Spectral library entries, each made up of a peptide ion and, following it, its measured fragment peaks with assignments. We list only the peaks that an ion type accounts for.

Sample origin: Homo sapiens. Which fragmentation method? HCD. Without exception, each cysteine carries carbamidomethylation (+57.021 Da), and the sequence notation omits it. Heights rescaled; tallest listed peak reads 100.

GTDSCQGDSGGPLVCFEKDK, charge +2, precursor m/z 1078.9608
129.102 7 y_1-H2O
147.112 4 y_1
262.138 11 y_2
343.120 5 b_4-H2O
361.136 5 b_4
390.232 21 y_3
503.156 5 b_5-H2O
519.277 20 y_4
521.162 8 b_5
666.340 20 y_5
821.270 17 b_8
826.374 100 y_6
890.279 5 b_9-H2O
925.439 25 y_7
999.928 9 y_18++
1069.954 6 p-H2O++
1070.449 20 p-NH3++
1135.571 22 y_9
1192.584 10 y_10
1249.615 22 y_11
1336.663 37 y_12
1508.692 33 y_14
Match confidence: 99%

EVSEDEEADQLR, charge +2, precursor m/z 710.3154
175.119 21 y_1
189.087 16 internal SE-CO
199.072 16 internal SE-H2O
201.123 88 a_2
211.107 11 b_2-H2O
217.082 29 internal SE
227.066 3 internal ED-H2O
229.118 20 b_2
245.077 10 internal ED
259.092 4 internal EE
288.203 15 y_2
298.140 15 b_3-H2O
314.097 8 internal SED-H2O
332.110 22 internal SED
374.120 5 internal EDE
399.234 2 y_3-NH3
416.260 33 y_3
427.183 4 b_4-H2O
461.152 3 internal SEDE
531.288 34 y_4
542.212 3 b_5-H2O
596.255 2 y_10++
602.327 52 y_5
713.356 9 y_6-H2O
731.367 53 y_6
842.400 11 y_7-H2O
860.409 50 y_7
957.433 4 y_8-H2O
975.437 88 y_8
1086.472 5 y_9-H2O
1104.470 20 y_9
1173.502 4 y_10-H2O
1191.513 100 y_10
Match confidence: 99%

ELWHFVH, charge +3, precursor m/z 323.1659
110.072 52 imm(H)
120.082 4 imm(F)
156.078 100 y_1
159.093 87 imm(W)
215.140 7 a_2
225.124 12 b_2-H2O
237.135 3 y_2-H2O
255.146 20 y_2
257.141 3 internal HF-CO
270.141 38 y_4++
272.177 3 internal LW-CO
280.153 3 y_6+++
285.136 15 internal HF
300.173 3 internal LW
363.181 55 y_5++
384.205 16 y_3-H2O
402.216 44 y_3
411.205 2 b_3-H2O
471.217 13 internal WHF
521.264 4 y_4-H2O
539.276 43 y_4
570.284 5 internal WHFV
Match confidence: 99%